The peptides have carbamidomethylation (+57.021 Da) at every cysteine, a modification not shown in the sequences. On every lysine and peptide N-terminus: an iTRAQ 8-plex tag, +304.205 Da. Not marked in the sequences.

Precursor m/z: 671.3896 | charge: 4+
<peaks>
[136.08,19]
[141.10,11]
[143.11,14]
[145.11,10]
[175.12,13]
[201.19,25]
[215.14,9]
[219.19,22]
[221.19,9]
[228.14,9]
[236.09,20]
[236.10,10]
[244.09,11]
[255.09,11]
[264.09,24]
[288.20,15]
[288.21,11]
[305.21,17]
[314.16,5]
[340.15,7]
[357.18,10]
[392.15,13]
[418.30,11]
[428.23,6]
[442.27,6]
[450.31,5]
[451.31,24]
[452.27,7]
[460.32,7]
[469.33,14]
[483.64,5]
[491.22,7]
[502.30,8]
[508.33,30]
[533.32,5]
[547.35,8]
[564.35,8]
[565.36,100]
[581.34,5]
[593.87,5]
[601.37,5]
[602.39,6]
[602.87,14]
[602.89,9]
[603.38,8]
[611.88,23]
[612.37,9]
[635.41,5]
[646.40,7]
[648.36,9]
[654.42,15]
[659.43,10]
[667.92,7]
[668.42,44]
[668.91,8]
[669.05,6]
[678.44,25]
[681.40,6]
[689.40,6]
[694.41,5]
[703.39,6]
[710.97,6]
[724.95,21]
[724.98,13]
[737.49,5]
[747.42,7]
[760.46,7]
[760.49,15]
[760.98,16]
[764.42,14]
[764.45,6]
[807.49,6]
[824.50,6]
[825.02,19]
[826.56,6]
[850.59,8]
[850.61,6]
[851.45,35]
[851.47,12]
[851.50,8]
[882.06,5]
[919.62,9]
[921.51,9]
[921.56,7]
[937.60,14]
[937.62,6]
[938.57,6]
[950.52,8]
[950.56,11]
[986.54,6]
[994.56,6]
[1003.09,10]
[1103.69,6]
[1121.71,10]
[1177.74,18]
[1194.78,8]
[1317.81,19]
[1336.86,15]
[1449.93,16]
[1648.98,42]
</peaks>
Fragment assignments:
ion	m/z
y1 +K	451.31
y2 +G	508.33
y3 +G	565.36
y4 +I	678.44
y5 +E	807.49
y6 +N	921.51
b1 +K	737.49
b2 +L	850.61
b3 +S	937.62
b3^2	469.33
b5 +PS	1121.71
b6^2 +T	611.88
b7^2 +L	668.42
b8^2 +L	724.98
b9^2 +A	760.49
b10 +E	1648.98
b10^2	825.02
b12^2 +LN	938.57
b13^2 +E	1003.09
y3-H2O	547.35
y6-H2O^2	452.27
b3-H2O	919.62
b3-H2O^2	460.32
b5-H2O	1103.69
b6-H2O^2	602.89
b6-NH3^2	603.38
b7-H2O	1317.81
b7-H2O^2	659.43
b13-NH3^2	994.56
int(IGG)	228.14
int(LAE)	314.16
int(ELN)	357.18
whole tag	305.21
Sequence: KLSPSTLLAELNEIGGK, 0.99
Chemical formula: C99[13C]21H208N29[15N]3O35
Calculated monoisotopic mass: 2681.6095 Da
Share of listed intensity explained: 44%
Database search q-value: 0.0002
Observed mass: 2681.529 Da
Residues whose order the peaks leave open: P4-S5

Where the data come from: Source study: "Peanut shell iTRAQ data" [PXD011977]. Sample from Arachis hypogaea. The digesting enzyme was trypsin. What were the spectra measured on? TripleTOF 5600.